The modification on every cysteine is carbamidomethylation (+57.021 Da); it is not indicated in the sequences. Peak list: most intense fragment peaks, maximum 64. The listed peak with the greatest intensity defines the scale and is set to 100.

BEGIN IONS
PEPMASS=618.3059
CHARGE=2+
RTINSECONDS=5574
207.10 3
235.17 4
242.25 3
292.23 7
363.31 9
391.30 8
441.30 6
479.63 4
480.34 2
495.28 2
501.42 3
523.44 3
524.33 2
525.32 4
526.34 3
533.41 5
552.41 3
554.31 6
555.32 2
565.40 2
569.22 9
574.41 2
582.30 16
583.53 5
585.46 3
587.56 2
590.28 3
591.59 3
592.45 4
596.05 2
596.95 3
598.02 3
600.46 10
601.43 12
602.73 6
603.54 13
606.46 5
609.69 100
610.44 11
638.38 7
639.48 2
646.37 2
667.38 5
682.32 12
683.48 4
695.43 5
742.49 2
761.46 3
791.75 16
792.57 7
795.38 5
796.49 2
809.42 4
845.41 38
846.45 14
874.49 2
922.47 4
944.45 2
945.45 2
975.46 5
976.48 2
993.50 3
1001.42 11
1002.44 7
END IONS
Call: AYGVYLQDLGH (0.99)
Modifications: none
Elemental formula: C57H82N14O17
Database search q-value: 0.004
Protein's organism: Magallana gigas
Termini: one end was not made by the enzyme
Residues the ladder does not order: A1-Y2, D8-H11
Fragment matches:
- 207.10: a2
- 235.17: b2
- 292.23: b3
- 363.31: a4
- 391.30: b4
- 441.30: y4
- 554.31: b5
- 555.32: b5 M+1
- 569.22: y5
- 609.69: precursor-H2O²⁺
- 667.38: b6
- 682.32: y6
- 683.48: y6 M+1
- 795.38: b7
- 796.49: b7 M+1
- 845.41: y7
- 846.45: y7 M+1
- 944.45: y8
- 1001.42: y9
- 1002.44: y9 M+1

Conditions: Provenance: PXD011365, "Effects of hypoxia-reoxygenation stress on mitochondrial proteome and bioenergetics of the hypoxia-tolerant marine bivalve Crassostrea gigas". This sample is of Magallana gigas origin. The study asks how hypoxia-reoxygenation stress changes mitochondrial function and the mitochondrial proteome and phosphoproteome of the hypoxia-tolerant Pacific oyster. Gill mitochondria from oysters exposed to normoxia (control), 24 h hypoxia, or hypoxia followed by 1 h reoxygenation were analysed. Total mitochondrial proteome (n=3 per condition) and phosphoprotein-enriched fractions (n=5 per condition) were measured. Digestion enzyme: trypsin. Fragment ions were generated by CID. Fragment tolerance: 0.5 m/z.